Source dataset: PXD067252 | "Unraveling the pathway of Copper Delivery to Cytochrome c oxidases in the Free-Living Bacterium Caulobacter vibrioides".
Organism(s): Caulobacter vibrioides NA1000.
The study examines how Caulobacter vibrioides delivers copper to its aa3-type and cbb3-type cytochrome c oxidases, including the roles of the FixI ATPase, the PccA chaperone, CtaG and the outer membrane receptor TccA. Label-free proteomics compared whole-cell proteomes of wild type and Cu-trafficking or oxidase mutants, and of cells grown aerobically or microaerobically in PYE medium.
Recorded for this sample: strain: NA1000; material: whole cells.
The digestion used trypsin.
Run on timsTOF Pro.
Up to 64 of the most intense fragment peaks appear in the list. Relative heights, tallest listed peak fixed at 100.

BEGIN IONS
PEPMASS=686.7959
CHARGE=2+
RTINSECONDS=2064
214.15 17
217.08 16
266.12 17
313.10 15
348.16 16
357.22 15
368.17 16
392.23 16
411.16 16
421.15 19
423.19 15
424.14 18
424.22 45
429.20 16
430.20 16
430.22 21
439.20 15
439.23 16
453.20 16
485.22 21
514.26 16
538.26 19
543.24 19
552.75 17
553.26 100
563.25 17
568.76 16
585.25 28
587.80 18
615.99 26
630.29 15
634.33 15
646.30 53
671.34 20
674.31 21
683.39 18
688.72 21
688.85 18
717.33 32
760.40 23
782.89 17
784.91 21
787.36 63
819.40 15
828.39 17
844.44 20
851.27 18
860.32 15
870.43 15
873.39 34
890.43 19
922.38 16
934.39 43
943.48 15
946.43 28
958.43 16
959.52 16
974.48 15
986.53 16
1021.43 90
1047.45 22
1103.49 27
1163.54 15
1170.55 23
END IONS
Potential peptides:
- GFFSM[Oxidation]AYEYNK [0.99]
PTMs: oxidation on M5
Calculated mass: 1371.5805 Da
Precursor mass error: -2.4 ppm
Share of listed intensity explained: 24%
Bond coverage: 5 of 10
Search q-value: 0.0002
From protein: TonB-dependent outer membrane receptor (CCNA_01155, A0A0H3C8S1)
Protein positions: 217-227
Taxon: Caulobacter vibrioides
Order not shown by the fragments: G1-F3, A6-Y7, Y9-K11
Matched peaks:
424.22 → y3
439.20 → b4
553.26 → y4
787.36 → y6
934.39 → y7
1021.43 → y8